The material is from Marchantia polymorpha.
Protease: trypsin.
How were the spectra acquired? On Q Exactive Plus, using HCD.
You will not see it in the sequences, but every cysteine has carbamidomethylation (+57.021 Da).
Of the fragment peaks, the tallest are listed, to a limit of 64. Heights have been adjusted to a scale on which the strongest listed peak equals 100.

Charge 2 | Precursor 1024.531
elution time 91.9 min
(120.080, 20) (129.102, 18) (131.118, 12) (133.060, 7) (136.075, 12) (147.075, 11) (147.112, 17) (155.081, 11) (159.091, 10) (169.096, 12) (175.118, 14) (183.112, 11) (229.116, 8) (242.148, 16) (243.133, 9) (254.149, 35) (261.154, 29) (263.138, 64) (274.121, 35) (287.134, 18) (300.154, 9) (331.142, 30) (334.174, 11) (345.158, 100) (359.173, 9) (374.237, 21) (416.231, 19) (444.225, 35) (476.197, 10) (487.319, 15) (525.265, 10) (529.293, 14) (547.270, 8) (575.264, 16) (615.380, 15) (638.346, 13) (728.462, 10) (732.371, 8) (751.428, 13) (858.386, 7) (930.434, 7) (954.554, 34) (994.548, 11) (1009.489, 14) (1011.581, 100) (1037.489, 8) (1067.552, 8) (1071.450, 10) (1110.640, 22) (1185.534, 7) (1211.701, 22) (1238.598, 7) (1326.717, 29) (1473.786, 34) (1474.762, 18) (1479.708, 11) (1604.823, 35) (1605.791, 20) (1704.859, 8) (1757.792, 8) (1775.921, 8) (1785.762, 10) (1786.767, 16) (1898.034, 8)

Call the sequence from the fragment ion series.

The precursor m/z of 1024.531 at charge 2+ translates to a neutral mass of 2047.047 Da.

From the C-terminus, the y series, with water plus one proton (19.018) as its origin:
y1 147.112: +128.094 = K
y2 261.154: +114.042 = N
y3 374.237: +113.083 = L/I
y4 487.319: +113.082 = L/I
y5 615.380: +128.061 = Q
y6 728.462: +113.082 = L/I
y8 954.554: +226.092 = possibly E + P
y9 1011.581: +57.027 = G
y10 1110.640: +99.059 = V
y11 1211.701: +101.061 = T
y12 1326.717: +115.016 = D
y13 1473.786: +147.069 = F
y14 1604.823: +131.037 = M
From the last y ion to the intact peptide (MH+): 443.23 = a gap that this step does not resolve

The b ladder begins at 1.007 (a proton) and is read from the N-terminus:
b2 274.121: +273.114 = possibly C(+57.02) + L/I, or S + W
b3 345.158: +71.037 = A
b4 444.225: +99.067 = V
b5 575.264: +131.039 = M

Partial sequence: [273.114]AVMFDTVG[226.092]LQLLNK. Mass does not tell L from I, so L stands for either.

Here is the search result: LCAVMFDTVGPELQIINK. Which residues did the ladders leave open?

LC(cam) accounts for the 273.114 gap (calc. 273.115).
PE accounts for the 226.092 gap (calc. 226.095).
Whole peptide: calculated 2047.048 Da, measured 2047.047.

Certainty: 99%
Explained peaks: imm. F = 120.080; y1-H2O = 129.102; y1 = 147.112; internal GP = 155.081; internal LQ = 242.148; internal EL = 243.133; internal VGP = 254.149; y2 = 261.154; b2 = 274.121; internal CAV = 331.142; b3 = 345.158; y3 = 374.237; a4 = 416.231; b4 = 444.225; y4 = 487.319; a5 = 547.270; b5 = 575.264; y5 = 615.380; y6 = 728.462; y8 = 954.554; y9-NH3 = 994.548; y9 = 1011.581; y10 = 1110.640; y11 = 1211.701; y12 = 1326.717; y13 = 1473.786; y14 = 1604.823